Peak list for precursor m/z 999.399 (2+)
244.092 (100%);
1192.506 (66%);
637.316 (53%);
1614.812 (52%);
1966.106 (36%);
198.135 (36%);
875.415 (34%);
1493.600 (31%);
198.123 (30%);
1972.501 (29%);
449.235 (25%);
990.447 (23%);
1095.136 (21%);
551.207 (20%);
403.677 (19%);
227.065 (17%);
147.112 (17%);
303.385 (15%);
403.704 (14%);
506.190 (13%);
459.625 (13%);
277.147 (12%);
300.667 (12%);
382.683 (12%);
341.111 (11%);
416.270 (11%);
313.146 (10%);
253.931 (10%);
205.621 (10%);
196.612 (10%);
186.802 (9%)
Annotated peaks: 147.112: y1, 449.235: y4, 637.316: y6, 875.415: y8, 990.447: y9, 1192.506: y11, 244.092: b2, 506.190: b4, 227.065: b2-NH3
Proposed sequence: DQFDANDSDDTHSTSQSK
Est. probability: 90%
Monoisotopic mass: 1996.7882 Da
Explained intensity: 45%
Order taken from the database: D1-Q2, F3-D4, A5-D7, S8-D9, T11-H12, S13-T14, S15-S17

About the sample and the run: Organism(s): Schistosoma mansoni. Conditions of this sample: material: esophageal fragment of adult worm; time: adult, 45 days after mouse infection. The peptides come from proteins digested with trypsin. Data were collected on Q Exactive HF.